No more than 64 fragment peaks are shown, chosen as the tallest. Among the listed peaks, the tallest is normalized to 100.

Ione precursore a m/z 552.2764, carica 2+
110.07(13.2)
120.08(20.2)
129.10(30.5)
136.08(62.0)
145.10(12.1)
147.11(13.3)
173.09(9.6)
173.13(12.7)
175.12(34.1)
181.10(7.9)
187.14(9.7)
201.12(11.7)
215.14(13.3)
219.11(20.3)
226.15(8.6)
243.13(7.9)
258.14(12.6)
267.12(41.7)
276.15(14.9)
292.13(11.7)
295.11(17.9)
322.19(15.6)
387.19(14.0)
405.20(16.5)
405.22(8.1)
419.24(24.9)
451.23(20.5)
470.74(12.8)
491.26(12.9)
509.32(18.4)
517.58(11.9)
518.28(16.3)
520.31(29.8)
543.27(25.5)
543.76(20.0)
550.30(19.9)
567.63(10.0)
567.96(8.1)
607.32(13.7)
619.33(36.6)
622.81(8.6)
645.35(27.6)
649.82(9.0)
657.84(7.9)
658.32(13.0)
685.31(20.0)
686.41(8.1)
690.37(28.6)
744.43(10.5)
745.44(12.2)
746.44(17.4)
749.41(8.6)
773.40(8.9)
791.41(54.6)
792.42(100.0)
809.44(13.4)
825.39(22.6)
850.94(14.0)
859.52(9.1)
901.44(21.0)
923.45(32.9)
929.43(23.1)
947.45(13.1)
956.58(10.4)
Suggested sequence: YMFSRPFR (confidence 99%)
Chemical formula: C52H74N14O11S | Calculated mass: 1102.5382 Da | Mass error: +0.0 ppm | Share of listed intensity explained: 43% | Protein match: Large ribosomal subunit protein eL21 (RPL21, P46778) | Position in protein: 13-20 | Protein's organism: Homo sapiens | Observed mass: 1102.538 Da | Order not fixed by the main ion series: F3-R5
Fragment annotation: 120.08 (Imm-F); 136.08 (Imm-Y); 175.12 (y1); 267.12 (a2); 295.11 (b2); 322.19 (y2); 405.22 (y6^2); 419.24 (y3); 470.74 (y7^2); 543.27 (p-H2O^2); 543.76 (p-NH3^2); 645.35 (y5-NH3); 685.31 (b5); 792.42 (y6-NH3); 809.44 (y6); 901.44 (a7); 923.45 (y7-NH3); 929.43 (b7)

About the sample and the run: Species sampled: Homo sapiens. Sample conditions: strain: JVM2; material: nuclear protein extract; genotype: BioID2-SOX11 fusion; treatment: doxycycline 0.1 ug/mL and biotin 50 uM; time: 24 h; extract: streptavidin pull-down of biotinylated proteins. The proteins were cleaved with trypsin. Instrument: Orbitrap Fusion Lumos, HCD.